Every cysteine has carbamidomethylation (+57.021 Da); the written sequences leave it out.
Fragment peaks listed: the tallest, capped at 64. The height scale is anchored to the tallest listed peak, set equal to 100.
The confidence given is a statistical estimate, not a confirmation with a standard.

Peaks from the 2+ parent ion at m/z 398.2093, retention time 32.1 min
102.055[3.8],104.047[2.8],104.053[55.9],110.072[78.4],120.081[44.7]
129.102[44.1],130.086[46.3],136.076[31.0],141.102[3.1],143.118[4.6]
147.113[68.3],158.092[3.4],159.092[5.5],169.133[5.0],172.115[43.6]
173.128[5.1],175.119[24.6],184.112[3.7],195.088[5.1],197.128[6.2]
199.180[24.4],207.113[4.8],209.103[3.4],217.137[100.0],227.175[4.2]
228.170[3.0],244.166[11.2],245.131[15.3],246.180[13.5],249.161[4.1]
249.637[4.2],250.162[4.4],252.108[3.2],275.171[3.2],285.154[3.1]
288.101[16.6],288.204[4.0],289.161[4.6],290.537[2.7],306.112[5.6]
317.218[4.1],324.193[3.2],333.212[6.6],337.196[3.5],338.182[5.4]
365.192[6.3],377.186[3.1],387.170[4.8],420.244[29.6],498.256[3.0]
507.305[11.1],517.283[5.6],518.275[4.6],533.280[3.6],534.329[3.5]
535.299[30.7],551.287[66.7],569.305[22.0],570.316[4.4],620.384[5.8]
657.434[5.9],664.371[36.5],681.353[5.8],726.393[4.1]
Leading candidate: MLMSSVK 0.99
Mods: none
Elemental formula: C33H62N8O10S2
Theoretical neutral mass: 794.4030 Da
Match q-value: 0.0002
From protein: Protein FAM3A (FAM3A, P98173)
Position in protein: 92-98
Precursor neutral mass: 794.404 Da
Identified fragments: 104.053 is imm(M); 129.102 is y1-H2O; 130.086 is y1-NH3; 147.113 is y1; 217.137 is a2; 228.170 is y2-H2O; 245.131 is b2; 246.180 is y2; 288.101 is int(MSS-H2O); 306.112 is int(MSS); 333.212 is y3; 420.244 is y4; 533.280 is y5-H2O; 551.287 is y5; 664.371 is y6

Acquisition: The sample derives from Homo sapiens. Label-free proteomic comparison of the two craniopharyngioma subtypes, adamantinomatous (ACP) and papillary (PCP), using frozen tumor tissue. Six ACP and six PCP tumors were each analysed by single-run LC-MS/MS to find subtype-associated protein changes. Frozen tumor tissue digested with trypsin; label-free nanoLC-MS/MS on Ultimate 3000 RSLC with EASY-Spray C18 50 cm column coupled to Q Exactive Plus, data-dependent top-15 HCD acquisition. The digesting enzyme was trypsin. The peptide ions were fragmented by HCD; the mass spectrometer was Q Exactive Plus.